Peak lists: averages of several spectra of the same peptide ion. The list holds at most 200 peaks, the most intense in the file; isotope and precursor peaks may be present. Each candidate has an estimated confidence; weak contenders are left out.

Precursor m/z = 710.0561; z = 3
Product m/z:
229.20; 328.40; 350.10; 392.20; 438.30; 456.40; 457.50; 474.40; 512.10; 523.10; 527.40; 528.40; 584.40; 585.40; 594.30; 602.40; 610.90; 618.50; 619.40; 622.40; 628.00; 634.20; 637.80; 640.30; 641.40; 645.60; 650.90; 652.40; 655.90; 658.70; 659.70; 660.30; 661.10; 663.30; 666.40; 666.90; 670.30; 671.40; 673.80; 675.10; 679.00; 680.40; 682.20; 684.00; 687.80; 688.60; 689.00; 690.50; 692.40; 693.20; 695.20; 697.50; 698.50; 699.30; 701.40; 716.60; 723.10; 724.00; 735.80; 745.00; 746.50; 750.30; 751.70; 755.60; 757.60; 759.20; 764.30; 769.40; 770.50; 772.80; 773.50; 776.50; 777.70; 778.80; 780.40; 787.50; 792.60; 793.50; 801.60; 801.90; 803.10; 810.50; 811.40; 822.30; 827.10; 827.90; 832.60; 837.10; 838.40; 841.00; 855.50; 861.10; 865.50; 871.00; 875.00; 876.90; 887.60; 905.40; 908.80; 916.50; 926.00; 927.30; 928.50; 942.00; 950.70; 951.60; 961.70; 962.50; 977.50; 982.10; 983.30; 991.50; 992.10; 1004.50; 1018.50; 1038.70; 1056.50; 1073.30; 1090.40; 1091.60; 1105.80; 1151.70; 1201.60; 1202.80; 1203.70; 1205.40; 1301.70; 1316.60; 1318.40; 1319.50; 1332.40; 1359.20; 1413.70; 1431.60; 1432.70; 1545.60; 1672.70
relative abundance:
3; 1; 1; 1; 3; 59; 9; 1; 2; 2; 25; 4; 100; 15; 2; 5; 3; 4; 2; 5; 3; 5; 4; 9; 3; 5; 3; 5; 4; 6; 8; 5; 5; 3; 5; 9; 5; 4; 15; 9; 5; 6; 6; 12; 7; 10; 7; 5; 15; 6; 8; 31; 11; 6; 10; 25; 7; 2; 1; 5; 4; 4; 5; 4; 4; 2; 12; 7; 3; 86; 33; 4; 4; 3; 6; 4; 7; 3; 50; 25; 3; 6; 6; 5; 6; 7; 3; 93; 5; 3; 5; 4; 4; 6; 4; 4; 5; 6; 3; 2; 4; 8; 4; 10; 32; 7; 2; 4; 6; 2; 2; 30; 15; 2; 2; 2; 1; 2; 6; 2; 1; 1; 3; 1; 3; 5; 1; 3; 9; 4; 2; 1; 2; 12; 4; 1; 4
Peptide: VEPNSIESAYDLLLGAPIVK - 99%
Molecular formula: C97H158N22O31; Matched intensity: 54%; Backbone bonds with an ion: 10 of 19; Organism: Schizosaccharomyces pombe; Order taken from the database: V1-E2, P3-I6, S8-Y10, D11-L12, P17-V19
Fragment matches: 438.30 (y4-H2O) | 456.40 (y4) | 457.50 (y4 13C) | 527.40 (y5) | 528.40 (y5 13C) | 584.40 (y6) | 585.40 (y6 13C) | 622.40 (b6-H2O) | 640.30 (b6) | 641.40 (b6 13C) | 659.70 (b12(2+)) | 697.50 (y7) | 698.50 (y7 13C) | 716.60 (b13(2+)) | 745.00 (y14(2+)) | 769.40 (b7) | 770.50 (b7 13C) | 772.80 (b14(2+)) | 801.60 (y15(2+) or b15(2+)) | 810.50 (y8) | 837.10 (b16(2+)) | 838.40 (b8-H2O) | 950.70 (y18(2+)) | 991.50 (b19(2+)) | 1038.70 (y10) | 1413.70 (b13-H2O) | 1431.60 (b13) | 1432.70 (b13 13C)

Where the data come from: The material is from Schizosaccharomyces pombe. The method of fragmentation was CID. MS2 resolution: low (0.5 m/z tolerance).